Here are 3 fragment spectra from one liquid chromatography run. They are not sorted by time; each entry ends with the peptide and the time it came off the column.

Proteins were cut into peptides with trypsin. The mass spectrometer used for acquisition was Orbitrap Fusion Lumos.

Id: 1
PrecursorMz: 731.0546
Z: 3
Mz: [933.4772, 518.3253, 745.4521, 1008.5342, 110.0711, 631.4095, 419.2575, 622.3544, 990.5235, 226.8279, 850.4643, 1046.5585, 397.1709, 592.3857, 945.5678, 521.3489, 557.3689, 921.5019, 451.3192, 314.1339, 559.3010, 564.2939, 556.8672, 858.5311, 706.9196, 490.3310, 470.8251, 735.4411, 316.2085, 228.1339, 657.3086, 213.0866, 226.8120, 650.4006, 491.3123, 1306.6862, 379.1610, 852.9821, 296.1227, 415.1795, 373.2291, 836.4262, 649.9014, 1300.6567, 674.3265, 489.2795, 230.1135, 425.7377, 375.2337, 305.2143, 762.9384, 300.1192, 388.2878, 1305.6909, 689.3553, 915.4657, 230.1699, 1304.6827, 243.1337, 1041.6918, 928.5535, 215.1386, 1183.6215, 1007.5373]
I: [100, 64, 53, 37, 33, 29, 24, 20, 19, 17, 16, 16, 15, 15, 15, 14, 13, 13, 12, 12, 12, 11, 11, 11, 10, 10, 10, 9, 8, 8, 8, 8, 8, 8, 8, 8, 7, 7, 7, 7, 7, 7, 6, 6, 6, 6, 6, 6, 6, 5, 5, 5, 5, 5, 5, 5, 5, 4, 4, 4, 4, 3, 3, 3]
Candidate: (+304.21)-SVMIDASHLPFAQ(+0.98)NISR
Probability: 85%
Other possibilities: (+304.21)-SVMIDASHLPFAQN(+0.98)ISR (10%)
Annotated peaks (top candidate): immonium H (110.07), cleaved tag (305.21), y3 (375.23), y4 (489.28), b2 (491.31), b8-H2O^2 (564.29), b3 (622.35), y6 (689.36), b4 (735.44), y7 (836.43), b5 (850.46), y8-H2O (915.47), b6 (921.50), y8 (933.48), b7-H2O (990.52), b7 (1008.53), y9 (1046.56), y10 (1183.62)
tR = 79.0 min

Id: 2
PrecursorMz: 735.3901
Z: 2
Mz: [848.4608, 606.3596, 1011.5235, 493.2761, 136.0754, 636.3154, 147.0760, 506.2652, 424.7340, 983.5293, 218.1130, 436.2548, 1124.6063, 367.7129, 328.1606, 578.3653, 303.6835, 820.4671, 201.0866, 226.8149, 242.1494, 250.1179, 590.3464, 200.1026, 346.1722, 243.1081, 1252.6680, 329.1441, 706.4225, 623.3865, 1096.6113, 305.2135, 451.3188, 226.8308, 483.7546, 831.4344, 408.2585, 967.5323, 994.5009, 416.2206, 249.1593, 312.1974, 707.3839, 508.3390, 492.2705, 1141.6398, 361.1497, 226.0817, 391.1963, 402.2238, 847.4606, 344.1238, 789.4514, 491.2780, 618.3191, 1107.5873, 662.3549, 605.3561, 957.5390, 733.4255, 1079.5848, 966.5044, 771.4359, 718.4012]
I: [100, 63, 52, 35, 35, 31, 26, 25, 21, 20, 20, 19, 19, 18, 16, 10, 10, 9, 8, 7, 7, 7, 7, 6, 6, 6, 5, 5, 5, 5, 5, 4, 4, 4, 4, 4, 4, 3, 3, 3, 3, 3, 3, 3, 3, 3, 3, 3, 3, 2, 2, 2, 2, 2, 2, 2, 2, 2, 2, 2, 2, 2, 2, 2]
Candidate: (+304.21)-MGLQNYLQAQ
Probability: 99%
Other possibilities: n/a
Annotated peaks: immonium Y (136.08), y1 (147.08), y2-H2O (200.10), y2-NH3 (201.09), y2 (218.11), int(LQ) (242.15), int(QN) (243.11), cleaved tag (305.21), y3-H2O (328.16), y3-NH3 (329.14), y3 (346.17), int(NYL) (391.20), a1 (408.26), b1 (436.25), b2 (493.28), a3 (578.37), b3 (606.36), a5 (820.47), b5-NH3 (831.43), b5 (848.46), a6 (983.53), b6-NH3 (994.50), b6 (1011.52), a7 (1096.61), b7-NH3 (1107.59), b7 (1124.61), b8 (1252.67)
tR = 73.9 min

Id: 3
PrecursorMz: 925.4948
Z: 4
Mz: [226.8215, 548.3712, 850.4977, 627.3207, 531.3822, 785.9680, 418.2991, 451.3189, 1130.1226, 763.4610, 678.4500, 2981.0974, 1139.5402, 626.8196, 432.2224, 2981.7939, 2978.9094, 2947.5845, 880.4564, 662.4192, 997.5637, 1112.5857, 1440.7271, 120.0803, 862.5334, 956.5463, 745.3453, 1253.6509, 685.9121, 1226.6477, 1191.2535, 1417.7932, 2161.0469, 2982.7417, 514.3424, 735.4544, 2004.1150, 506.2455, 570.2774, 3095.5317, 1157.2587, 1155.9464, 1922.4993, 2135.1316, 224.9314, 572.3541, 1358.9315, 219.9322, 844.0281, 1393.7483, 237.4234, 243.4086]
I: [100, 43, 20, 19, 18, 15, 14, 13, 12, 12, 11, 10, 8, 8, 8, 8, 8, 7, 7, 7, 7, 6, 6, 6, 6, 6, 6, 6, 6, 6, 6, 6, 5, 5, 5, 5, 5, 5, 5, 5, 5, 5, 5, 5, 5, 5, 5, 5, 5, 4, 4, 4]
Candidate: (+304.21)-ILFGDFN(+0.98)NVDPSYNNLTVLDDSGK(+304.21)K(+304.21)
Probability: 85%
Other possibilities: (+304.21)-ILFGDFNN(+0.98)VDPSYNNLTVLDDSGK(+304.21)K(+304.21) (10%)
Annotated peaks (top candidate): immonium F (120.08), b1 (418.30), y1 (451.32), y4^2 (514.34), b2 (531.38), b3 (678.45), y7^2 (685.91), y8^2 (735.45), y9^2 (785.97), b5 (850.50), y12^2 (956.55), b6 (997.56), b7 (1112.59), y15^2 (1130.12), b8 (1226.65), b10 (1440.73)
tR = 87.9 min